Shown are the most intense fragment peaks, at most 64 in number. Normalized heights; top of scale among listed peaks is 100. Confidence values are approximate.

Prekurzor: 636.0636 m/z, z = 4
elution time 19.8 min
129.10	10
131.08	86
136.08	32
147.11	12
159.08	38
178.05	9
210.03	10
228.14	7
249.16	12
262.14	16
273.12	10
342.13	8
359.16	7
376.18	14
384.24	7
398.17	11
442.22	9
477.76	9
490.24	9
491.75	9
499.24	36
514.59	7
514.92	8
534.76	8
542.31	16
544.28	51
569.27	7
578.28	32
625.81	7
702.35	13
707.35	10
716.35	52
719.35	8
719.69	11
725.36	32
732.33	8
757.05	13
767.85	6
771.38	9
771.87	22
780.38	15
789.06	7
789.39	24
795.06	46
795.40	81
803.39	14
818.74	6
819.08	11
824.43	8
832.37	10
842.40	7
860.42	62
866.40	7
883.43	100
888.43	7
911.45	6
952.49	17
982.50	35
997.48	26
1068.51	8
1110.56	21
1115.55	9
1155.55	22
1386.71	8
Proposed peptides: {"SANLRPEDVQYISAHGTGTPANDK": "firm, 99%"}
Mods: none; Monoisotopic mass: 2540.2255 Da; Cleavages seen: 18 of 23; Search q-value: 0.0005; Protein: 3-oxoacyl-[acyl-carrier-protein] synthase 2 (fabF, Q1Q2X4); Residues: 282-305; Measured neutral mass: 2540.225 Da
Identified fragments:
129.10	10 = y1-H2O
131.08	86 = a2
136.08	32 = imm. Y
147.11	12 = y1
159.08	38 = b2
178.05	9 = none
210.03	10 = none
228.14	7 = int(NL)
249.16	12 = none
262.14	16 = y2
273.12	10 = b3
342.13	8 = int(PED)
359.16	7 = y3-NH3
376.18	14 = y3
384.24	7 = int(NLR)
398.17	11 = int(PAND)
442.22	9 = b8++
477.76	9 = none
490.24	9 = y10-H2O++
491.75	9 = b9++
499.24	36 = y10++
514.59	7 = none
514.92	8 = none
534.76	8 = y11++
542.31	16 = b5
544.28	51 = y5
569.27	7 = y12-H2O++
578.28	32 = y12++
625.81	7 = y13-H2O++
702.35	13 = y7
707.35	10 = y14-H2O++
716.35	52 = y14++
719.35	8 = y20+++
719.69	11 = y20+++ isotope
725.36	32 = none
732.33	8 = none
757.05	13 = y21+++
767.85	6 = none
771.38	9 = y15-H2O++
771.87	22 = y15-NH3++
780.38	15 = y15++
789.06	7 = none
789.39	24 = none
795.06	46 = y22+++
795.40	81 = y22+++ isotope
803.39	14 = y8
818.74	6 = y23+++
819.08	11 = y23+++ isotope
824.43	8 = none
832.37	10 = none
842.40	7 = y9-H2O
860.42	62 = y9
866.40	7 = b8-NH3
883.43	100 = b8
888.43	7 = none
911.45	6 = b17-H2O++
952.49	17 = none
982.50	35 = b9
997.48	26 = y10
1068.51	8 = y11
1110.56	21 = b10
1115.55	9 = none
1155.55	22 = y12
1386.71	8 = b12

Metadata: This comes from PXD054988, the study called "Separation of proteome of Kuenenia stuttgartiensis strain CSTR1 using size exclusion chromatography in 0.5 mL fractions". The material is from Candidatus Kuenenia stuttgartensis. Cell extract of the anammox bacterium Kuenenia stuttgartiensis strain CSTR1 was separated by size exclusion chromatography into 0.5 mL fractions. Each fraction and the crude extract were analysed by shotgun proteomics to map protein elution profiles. Recorded for this sample: run type: fraction series; strain: CSTR1; material: cell extract; extract: size exclusion fraction F17 (0.5 mL); fraction: F17. The enzyme used for digestion was trypsin. Which instrument and fragmentation? Orbitrap Fusion and HCD.